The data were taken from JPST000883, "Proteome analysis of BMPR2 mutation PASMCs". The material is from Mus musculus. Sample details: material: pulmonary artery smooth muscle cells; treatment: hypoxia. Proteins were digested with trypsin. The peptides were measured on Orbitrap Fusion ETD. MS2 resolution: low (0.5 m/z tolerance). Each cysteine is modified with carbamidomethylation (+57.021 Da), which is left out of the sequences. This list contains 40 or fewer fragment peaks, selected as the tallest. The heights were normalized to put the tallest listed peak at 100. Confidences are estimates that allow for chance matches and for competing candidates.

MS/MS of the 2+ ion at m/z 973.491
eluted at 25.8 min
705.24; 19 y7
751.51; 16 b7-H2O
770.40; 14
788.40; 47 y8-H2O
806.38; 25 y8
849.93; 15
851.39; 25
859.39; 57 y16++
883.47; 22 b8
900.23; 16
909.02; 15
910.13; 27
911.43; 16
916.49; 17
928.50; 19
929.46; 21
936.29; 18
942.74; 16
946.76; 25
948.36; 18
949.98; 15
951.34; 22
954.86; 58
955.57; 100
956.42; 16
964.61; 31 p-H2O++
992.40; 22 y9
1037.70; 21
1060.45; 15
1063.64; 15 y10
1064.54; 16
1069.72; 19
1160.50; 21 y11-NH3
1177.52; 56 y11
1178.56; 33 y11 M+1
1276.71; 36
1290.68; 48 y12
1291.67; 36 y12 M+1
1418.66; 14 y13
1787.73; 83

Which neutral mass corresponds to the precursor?
Evaluating 2 × (m/z − 1.00728) gives 1944.967 Da.

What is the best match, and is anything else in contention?
LDNQGKINAWTAQSNSAK
Confidence: 99%
Also possible: none in contention

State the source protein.
Lactadherin (Mfge8, P21956), residues 347 to 364.

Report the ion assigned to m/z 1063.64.
The peak at m/z 1063.64 is y10: the last 10 residues (AWTAQSNSAK), charge 1+.

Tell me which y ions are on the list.
y7, y8, y9, y10, y11, y12, y13 and y16.

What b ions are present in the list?
b8.